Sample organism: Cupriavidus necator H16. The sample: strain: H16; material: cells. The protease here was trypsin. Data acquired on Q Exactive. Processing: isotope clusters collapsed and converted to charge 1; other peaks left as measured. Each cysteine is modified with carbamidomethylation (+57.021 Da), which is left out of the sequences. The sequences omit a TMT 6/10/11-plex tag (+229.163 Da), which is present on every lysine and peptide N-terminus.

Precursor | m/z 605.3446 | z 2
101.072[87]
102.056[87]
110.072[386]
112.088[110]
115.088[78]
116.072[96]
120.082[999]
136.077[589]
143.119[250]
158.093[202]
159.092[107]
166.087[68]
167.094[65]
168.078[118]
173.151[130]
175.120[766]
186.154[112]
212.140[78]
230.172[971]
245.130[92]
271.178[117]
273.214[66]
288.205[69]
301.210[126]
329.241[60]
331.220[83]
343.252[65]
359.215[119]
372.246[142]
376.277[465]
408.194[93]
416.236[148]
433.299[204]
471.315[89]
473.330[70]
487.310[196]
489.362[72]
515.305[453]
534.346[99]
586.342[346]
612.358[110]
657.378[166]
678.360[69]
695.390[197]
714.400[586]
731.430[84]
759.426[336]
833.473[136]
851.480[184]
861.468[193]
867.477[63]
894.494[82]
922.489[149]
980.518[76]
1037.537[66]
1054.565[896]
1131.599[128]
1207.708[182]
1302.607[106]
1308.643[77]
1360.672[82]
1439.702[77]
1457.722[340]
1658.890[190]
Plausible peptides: {"EGVPFYLR": "near certain"}
Bonds covered: 7 of 7 | Species: Cupriavidus necator | Neutral mass: 1208.675 Da
What each peak is:
102.056	Imm-E
112.088	Imm-R-NH3
120.082	Imm-F
136.077	Imm-Y
158.093	y1-NH3
175.120	y1
230.172	cleaved tag
271.178	y2-NH3
288.205	y2
331.220	a1
359.215	b1
408.194	internal PFY
416.236	b2
487.310	a3
515.305	b3
612.358	b4
678.360	y5-NH3
695.390	y5
731.430	a5
759.426	b5
851.480	y7
894.494	a6
922.489	b6